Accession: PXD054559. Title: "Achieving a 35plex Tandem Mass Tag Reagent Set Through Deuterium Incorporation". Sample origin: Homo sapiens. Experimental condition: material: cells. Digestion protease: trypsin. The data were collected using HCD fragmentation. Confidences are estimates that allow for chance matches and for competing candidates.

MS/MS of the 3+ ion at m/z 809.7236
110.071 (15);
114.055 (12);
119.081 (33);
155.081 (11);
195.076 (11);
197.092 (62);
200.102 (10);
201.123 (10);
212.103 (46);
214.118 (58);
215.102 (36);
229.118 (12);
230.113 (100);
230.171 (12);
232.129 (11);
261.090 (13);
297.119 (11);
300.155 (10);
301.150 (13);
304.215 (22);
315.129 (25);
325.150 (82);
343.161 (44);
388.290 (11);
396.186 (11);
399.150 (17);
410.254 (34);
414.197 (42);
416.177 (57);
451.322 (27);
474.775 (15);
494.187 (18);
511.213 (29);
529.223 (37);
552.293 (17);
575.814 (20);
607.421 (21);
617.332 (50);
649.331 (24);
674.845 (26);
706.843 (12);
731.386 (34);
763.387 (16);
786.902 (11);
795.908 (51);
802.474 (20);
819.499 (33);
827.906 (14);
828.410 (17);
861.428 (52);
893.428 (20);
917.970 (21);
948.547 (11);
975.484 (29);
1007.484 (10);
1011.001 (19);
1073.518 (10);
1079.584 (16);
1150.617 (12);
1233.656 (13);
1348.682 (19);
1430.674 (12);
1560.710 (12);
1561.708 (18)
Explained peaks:
451.32 → y1
607.42 → y2
304.22 → y2^2
819.50 → y4
410.25 → y4^2
948.55 → y5
474.78 → y5^2
1079.58 → y6
1150.62 → y7
575.81 → y7^2
649.33 → y8^2
706.84 → y9^2
763.39 → y10^2
827.91 → y11^2
893.43 → y12^2
1007.48 → y14^2
114.06 → b1
215.10 → b2
343.16 → b3
414.20 → b4
529.22 → b5
802.47 → y4-17
1233.66 → y8-64
617.33 → y8-64^2
1348.68 → y9-64
674.85 → y9-64^2
731.39 → y10-64^2
795.91 → y11-64^2
861.43 → y12-64^2
975.48 → y14-64^2
197.09 → b2-18
325.15 → b3-18
396.19 → b4-18
511.21 → b5-18
200.10 → internal-QA
201.12 → internal-DL-28
212.10 → internal-TQ-18
229.12 → internal-DL
230.11 → internal-TQ
261.09 → internal-ME
300.16 → internal-ADL
301.15 → internal-TQA
315.13 → internal-QAD
416.18 → internal-TQAD
828.41 → y11^2 isotope
Peptide call: (+42.01)-ATQADLMELDM(+15.99)AMEPDRK(+304.21)
Posterior probability: 99%
Other contenders: none close
PTMs: acetylation on the N-terminus, oxidation on M11 and a TMTpro tag on K18
Calculated mass: 2426.1452 Da
Precursor mass error: +1.5 ppm
Explained intensity: 79%
Cleavages seen: 16 of 17
Source protein: Catenin beta-1 (CTNNB1, P35222)
Position in protein: 2-19
Measured neutral mass: 2426.149 Da
Order not shown by the fragments: P15-D16